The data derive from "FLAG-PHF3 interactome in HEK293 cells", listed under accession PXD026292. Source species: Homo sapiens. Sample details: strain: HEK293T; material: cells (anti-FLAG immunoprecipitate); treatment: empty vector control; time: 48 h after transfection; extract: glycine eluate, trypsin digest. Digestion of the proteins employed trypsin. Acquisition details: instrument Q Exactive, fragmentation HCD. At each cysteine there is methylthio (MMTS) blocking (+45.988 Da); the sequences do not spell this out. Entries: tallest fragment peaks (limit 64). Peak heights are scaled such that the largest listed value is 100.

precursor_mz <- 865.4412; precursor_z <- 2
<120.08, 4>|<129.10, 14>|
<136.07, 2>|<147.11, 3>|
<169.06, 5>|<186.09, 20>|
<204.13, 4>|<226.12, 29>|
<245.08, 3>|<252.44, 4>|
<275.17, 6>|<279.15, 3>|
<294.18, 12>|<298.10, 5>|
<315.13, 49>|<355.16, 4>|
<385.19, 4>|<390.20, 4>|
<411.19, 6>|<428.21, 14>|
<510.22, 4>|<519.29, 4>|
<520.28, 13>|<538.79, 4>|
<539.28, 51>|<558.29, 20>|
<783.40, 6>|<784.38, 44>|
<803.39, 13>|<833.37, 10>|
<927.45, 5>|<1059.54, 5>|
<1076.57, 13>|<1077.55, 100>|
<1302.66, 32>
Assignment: ANELPQPPVPEPAN(deam)AGK (99%)
Modifications: deamidation on N14; Formula: C76H120N20O26; Calculated mass: 1728.8683 Da; Backbone bonds with an ion: 10 of 16; Species: Homo sapiens; Neutral mass: 1728.868 Da
Annotated peaks: {"y11": 1077.55, "y11^2+": 539.28, "b3": 315.13, "y8": 784.38, "y13": 1302.66, "int(PQ)": 226.12, "y6": 558.29, "b2": 186.09, "y1-H2O": 129.10, "b4": 428.21, "int(PPVPE)": 520.28, "int(PPV)": 294.18, "y3": 275.17, "b4-NH3": 411.19, "b3-NH3": 298.10, "y11-H2O": 1059.54, "b2-NH3": 169.06, "int(PEPAN(deam))": 510.22, "y2": 204.13, "int(PQPPV)": 519.29, "int(PAN(deam)A)": 355.16, "y4": 390.20, "y1": 147.11}